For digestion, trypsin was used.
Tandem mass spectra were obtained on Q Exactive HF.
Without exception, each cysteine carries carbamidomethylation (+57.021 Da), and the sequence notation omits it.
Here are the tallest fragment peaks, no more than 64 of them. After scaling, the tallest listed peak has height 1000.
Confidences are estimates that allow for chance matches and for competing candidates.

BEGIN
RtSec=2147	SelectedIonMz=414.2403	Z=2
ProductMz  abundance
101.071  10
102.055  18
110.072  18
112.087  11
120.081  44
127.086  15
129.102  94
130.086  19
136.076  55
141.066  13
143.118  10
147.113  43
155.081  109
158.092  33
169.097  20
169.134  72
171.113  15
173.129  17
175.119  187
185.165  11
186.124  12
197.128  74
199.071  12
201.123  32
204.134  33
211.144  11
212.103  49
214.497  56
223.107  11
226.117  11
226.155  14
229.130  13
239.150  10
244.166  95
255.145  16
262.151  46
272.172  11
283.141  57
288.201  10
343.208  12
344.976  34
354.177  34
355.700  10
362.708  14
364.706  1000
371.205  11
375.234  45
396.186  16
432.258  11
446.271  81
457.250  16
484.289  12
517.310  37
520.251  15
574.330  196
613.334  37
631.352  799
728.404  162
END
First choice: VPGGAAISR
Match confidence: 99%
Also possible: -
Modifications: none
Molecular formula: C35H62N12O11
Calculated mass: 826.4661 Da
Intensity explained: 78%
Neutral mass: 826.466 Da
Stretches of unproven order: none
Identified fragments: 175.119 y1; 262.151 y2; 375.234 y3; 446.271 y4; 517.310 y5; 574.330 y6; 631.352 y7; 728.404 y8; 364.706 y8++; 197.128 b2; 158.092 y1-NH3; 355.700 y8-H2O++; 169.134 a2; 226.155 a3; 127.086 internal PG-CO; 155.081 internal PG; 173.129 internal IS-CO; 201.123 internal IS; 212.103 internal PGG; 283.141 internal PGGA; 354.177 internal PGGAA; 112.087 imm. R-NH3